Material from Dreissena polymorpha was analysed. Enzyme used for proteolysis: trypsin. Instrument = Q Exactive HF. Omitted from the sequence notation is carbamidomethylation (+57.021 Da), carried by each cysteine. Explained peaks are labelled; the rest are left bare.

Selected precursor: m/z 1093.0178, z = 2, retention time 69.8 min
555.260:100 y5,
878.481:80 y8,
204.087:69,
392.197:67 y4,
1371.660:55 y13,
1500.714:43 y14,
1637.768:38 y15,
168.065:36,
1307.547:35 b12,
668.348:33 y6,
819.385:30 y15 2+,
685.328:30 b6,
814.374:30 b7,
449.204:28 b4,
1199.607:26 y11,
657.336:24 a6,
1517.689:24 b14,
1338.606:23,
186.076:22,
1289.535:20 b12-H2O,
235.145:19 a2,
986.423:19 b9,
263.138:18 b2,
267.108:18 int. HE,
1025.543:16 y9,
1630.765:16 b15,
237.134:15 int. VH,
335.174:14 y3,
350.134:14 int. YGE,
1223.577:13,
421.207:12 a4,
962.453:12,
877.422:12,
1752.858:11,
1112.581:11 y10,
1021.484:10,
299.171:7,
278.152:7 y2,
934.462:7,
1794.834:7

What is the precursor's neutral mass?
By the relation M = (m/z − 1.00728) × 2, M is 2184.021 Da.

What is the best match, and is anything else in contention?
- VYGEVHEGDSSFPLIYGGMK | very high

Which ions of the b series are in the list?
b2, b4, b6, b7, b9, b12, b14 and b15.

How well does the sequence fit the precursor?
Computed m/z 1093.0172, giving +0.6 ppm error.

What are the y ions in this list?
y2, y3, y4, y5, y6, y8, y9, y10, y11, y13, y14 and y15.